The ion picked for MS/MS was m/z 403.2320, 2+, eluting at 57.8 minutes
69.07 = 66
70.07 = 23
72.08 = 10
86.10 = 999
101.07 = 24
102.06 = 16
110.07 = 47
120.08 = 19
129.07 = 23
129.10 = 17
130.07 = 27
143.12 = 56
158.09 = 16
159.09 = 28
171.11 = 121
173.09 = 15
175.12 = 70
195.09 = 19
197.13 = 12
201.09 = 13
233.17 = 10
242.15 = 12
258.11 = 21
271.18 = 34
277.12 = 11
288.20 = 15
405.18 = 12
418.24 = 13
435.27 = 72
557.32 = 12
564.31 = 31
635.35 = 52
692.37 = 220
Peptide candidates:
1) IGAEFLR | very strong
PTMs: none
Elemental formula: C37H60N10O10
Theoretical neutral mass: 804.4494 Da
Explained intensity: 87%
Cleavages seen: 6 of 6
Order taken from the database: none
Peak labels:
69.07 = 66 = unassigned
70.07 = 23 = unassigned
72.08 = 10 = unassigned
86.10 = 999 = imm L/I
101.07 = 24 = GA-CO internal
102.06 = 16 = imm E
110.07 = 47 = unassigned
120.08 = 19 = imm F
129.07 = 23 = GA internal
129.10 = 17 = unassigned
130.07 = 27 = unassigned
143.12 = 56 = a2
158.09 = 16 = y1-NH3
159.09 = 28 = unassigned
171.11 = 121 = b2
173.09 = 15 = AE-CO internal
175.12 = 70 = y1
195.09 = 19 = unassigned
197.13 = 12 = unassigned
201.09 = 13 = AE internal
233.17 = 10 = unassigned
242.15 = 12 = b3
258.11 = 21 = GAE internal
271.18 = 34 = y2-NH3
277.12 = 11 = EF internal
288.20 = 15 = y2
405.18 = 12 = GAEF internal
418.24 = 13 = y3-NH3
435.27 = 72 = y3
557.32 = 12 = unassigned
564.31 = 31 = y4
635.35 = 52 = y5
692.37 = 220 = y6

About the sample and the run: Organism: Dicentrarchus labrax. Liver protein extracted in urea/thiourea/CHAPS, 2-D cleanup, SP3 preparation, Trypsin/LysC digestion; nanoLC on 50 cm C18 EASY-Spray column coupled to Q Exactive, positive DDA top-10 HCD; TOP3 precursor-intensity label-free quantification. Recorded for this sample: material: liver; time: 85 days of feeding. Enzyme: trypsin. Data acquired on Q Exactive.